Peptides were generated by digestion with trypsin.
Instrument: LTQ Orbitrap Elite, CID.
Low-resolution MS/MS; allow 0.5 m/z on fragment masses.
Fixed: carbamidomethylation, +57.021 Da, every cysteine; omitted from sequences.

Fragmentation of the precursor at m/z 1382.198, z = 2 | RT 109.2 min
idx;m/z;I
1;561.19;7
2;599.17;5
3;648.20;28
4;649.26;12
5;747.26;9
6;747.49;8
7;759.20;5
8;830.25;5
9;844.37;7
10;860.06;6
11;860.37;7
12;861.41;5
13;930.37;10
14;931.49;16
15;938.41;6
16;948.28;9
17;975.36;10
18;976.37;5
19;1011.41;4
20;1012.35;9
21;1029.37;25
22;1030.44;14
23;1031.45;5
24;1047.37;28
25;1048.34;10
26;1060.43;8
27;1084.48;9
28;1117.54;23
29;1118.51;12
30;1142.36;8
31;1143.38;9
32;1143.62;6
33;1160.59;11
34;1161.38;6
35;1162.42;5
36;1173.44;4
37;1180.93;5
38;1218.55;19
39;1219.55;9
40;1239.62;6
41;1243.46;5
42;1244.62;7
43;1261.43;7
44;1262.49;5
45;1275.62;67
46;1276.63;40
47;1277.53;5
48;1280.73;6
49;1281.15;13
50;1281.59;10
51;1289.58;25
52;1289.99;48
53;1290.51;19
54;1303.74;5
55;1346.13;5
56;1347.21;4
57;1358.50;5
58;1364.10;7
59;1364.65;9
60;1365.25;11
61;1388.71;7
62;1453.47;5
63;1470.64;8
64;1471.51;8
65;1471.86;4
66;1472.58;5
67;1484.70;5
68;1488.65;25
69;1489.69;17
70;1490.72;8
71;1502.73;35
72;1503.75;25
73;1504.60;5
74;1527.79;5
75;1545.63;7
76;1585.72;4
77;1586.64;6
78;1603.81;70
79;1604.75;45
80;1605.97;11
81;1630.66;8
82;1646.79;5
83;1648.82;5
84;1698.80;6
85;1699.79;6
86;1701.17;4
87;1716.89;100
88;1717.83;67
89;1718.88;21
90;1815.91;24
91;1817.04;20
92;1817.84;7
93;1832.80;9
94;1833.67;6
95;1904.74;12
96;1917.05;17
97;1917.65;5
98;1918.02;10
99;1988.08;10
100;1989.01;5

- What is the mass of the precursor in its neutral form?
  2762.381 Da, calculated as (m/z − 1.00728) × 2.

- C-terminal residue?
  Lysine, symbol K.

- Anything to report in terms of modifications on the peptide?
  No, none.

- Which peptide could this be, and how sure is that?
  ANPAFDCATVITNLGTGEALVSTLEAK
Confidence in the match: confident

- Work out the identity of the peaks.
  561.19 is y5; 599.17 is b6-NH3; 648.20 is y6; 649.26 is y6 isotope; 747.26 is y7; 759.20 is b7-NH3; 830.25 is b8-NH3; 860.37 is y8; 861.41 is y8 isotope; 930.37 is b9-H2O; 931.49 is y9; 948.28 is b9; 1029.37 is b10-H2O; 1047.37 is b10; 1048.34 is b10 isotope; 1060.43 is y10; 1117.54 is y11; 1118.51 is y11 isotope; 1142.36 is b11-H2O; 1143.38 is b11-NH3; 1160.59 is b11; 1218.55 is y12; 1219.55 is y12 isotope; 1243.46 is b12-H2O; 1244.62 is b12-NH3; 1261.43 is b12; 1262.49 is b12 isotope; 1275.62 is y13; 1276.63 is y13 isotope; 1289.99 is y25++; 1358.50 is b13-NH3; 1388.71 is y14; 1470.64 is b14-H2O; 1484.70 is y15-H2O; 1488.65 is b14; 1489.69 is b14 isotope; 1502.73 is y15; 1503.75 is y15 isotope; 1527.79 is b15-H2O; 1545.63 is b15; 1585.72 is y16-H2O; 1603.81 is y16; 1604.75 is y16 isotope; 1646.79 is b16; 1698.80 is y17-H2O; 1716.89 is y17; 1717.83 is y17 isotope; 1815.91 is y18; 1817.04 is y18 isotope; 1832.80 is b18; 1833.67 is b18 isotope; 1917.05 is y19; 1988.08 is y20

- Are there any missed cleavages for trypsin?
  The peptide contains none.

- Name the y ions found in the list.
  y5, y6, y7, y8, y9, y10, y11, y12, y13, y14, y15, y16, y17, y18, y19, y20 and y25.

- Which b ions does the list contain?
  b9, b10, b11, b12, b14, b15, b16 and b18.

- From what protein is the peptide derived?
  ATP-binding protein (A4A59_11825, A0A154INI2, Rhizobium leguminosarum), residues 351 to 377; number of other genes with the same peptide: 17.